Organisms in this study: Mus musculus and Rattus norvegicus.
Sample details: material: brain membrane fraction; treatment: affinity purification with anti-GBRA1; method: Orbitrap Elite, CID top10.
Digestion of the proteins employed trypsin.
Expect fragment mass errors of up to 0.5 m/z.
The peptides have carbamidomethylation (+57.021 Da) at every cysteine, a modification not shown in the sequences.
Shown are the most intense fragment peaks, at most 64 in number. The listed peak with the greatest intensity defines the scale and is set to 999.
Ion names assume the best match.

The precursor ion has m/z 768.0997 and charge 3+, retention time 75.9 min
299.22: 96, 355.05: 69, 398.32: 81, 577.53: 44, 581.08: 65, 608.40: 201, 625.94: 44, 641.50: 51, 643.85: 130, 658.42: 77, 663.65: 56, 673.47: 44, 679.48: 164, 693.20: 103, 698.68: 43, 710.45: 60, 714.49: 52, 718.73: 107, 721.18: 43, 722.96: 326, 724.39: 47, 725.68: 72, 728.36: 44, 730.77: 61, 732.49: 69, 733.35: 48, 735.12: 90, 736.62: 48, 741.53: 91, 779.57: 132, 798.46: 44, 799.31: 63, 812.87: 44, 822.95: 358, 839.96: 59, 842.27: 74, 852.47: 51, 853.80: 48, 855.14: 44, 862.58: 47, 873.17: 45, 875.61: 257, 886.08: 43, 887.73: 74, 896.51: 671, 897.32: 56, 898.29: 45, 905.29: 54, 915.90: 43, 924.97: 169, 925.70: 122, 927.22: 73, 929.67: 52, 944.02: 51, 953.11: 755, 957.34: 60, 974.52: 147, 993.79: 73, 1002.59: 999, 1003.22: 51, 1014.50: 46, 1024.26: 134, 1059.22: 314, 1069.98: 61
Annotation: {"299.22": "b3", "398.32": "b4", "608.40": "y11++", "643.85": "y12++", "658.42": "b6", "679.48": "y13++", "722.96": "y14++", "779.57": "y15++", "822.95": "y16++", "896.51": "y17++", "953.11": "y18++", "1002.59": "y19++", "1059.22": "y20++"}
Peptide: NAIVLFSLSAAGVSQELAISRR
Conf.: highly likely, 90%
Alternative assignments: none
PTMs: none
Error: -1.4 ppm
Explained intensity: 55%
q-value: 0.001
Precursor neutral mass: 2301.277 Da